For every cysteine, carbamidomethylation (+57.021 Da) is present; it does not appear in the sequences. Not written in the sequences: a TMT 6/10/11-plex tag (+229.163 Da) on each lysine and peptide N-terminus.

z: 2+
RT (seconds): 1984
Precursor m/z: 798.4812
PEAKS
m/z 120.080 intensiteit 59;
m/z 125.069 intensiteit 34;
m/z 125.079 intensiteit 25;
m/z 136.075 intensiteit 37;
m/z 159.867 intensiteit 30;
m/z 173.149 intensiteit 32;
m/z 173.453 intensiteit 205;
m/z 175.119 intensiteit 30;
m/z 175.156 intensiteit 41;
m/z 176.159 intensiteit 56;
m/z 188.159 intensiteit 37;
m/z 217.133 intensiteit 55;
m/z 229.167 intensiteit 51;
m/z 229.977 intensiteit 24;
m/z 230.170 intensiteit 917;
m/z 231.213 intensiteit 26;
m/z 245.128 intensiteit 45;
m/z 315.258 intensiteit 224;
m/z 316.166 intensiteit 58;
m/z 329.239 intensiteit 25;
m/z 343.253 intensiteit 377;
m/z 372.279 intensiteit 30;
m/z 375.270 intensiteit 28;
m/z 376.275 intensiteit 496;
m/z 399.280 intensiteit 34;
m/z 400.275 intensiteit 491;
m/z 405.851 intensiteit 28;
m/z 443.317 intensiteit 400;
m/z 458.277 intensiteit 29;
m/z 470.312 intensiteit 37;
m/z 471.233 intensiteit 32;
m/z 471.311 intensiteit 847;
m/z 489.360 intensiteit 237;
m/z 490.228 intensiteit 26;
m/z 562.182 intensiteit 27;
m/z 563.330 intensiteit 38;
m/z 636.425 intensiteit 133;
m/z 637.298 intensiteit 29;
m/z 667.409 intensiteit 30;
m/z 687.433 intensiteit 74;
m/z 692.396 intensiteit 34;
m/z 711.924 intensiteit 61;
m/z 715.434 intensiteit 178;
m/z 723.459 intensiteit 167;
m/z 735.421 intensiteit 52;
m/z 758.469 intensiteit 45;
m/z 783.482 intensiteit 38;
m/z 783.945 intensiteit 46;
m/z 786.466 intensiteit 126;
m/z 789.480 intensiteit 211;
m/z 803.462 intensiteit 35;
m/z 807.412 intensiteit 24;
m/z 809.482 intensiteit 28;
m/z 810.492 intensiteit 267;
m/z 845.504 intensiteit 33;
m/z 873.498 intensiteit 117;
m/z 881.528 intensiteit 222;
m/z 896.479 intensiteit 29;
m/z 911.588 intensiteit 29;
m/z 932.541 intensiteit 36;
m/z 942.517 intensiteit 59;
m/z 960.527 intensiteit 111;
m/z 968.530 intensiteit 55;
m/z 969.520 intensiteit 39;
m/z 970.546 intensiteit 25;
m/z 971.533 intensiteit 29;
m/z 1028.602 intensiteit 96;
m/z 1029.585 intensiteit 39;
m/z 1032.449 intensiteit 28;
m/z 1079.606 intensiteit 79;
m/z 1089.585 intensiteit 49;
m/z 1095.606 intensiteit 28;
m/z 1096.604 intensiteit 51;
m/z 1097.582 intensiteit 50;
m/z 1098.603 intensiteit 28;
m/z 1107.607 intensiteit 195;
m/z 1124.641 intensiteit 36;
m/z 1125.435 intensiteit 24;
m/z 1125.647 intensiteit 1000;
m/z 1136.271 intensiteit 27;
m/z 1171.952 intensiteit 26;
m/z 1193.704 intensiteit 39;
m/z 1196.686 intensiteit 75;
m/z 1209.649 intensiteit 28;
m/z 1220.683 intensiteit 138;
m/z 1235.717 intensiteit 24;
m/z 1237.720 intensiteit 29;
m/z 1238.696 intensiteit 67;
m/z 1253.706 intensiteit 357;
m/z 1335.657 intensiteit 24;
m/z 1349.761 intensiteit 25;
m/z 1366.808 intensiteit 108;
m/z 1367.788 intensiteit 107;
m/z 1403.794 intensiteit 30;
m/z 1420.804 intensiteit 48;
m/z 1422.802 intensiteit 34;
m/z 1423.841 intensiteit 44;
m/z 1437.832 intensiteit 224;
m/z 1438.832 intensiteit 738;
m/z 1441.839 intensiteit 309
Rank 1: LGAPFASSFLK
Confidence in the match: 99%
Modified residues: only the fixed ones
Chemical formula: C71[13C]8H124N14[15N]2O18
Calculated mass: 1594.9489 Da
Precursor error: -0.6 ppm
Neutral mass: 1594.948 Da
Annotated peaks: 376.275 is y1, 489.360 is y2, 636.425 is y3, 723.459 is y4, 810.492 is y5, 881.528 is y6, 1028.602 is y7, 1125.647 is y8, 563.330 is y8^2, 1196.686 is y9, 1253.706 is y10, 343.253 is b1, 400.275 is b2, 471.311 is b3, 715.434 is b5, 786.466 is b6, 873.498 is b7, 960.527 is b8, 1107.607 is b9, 1220.683 is b10, 942.517 is b8-18, 1089.585 is b9-18, 315.258 is a1, 372.279 is a2, 443.317 is a3, 687.433 is a5, 845.504 is a7, 932.541 is a8, 1079.606 is a9, 789.480 is precursor-18^2, 217.133 is internal PF-28, 245.128 is internal PF, 316.166 is internal APF, 490.228 is internal PFASS, 637.298 is internal PFASSF, 120.080 is immonium F, 230.170 is whole tag

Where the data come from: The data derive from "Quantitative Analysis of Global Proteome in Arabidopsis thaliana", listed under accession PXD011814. Organism(s): Arabidopsis thaliana. Experimental condition: material: seedling. Protease: trypsin. The instrument in this experiment was Q Exactive; ions were fragmented by HCD.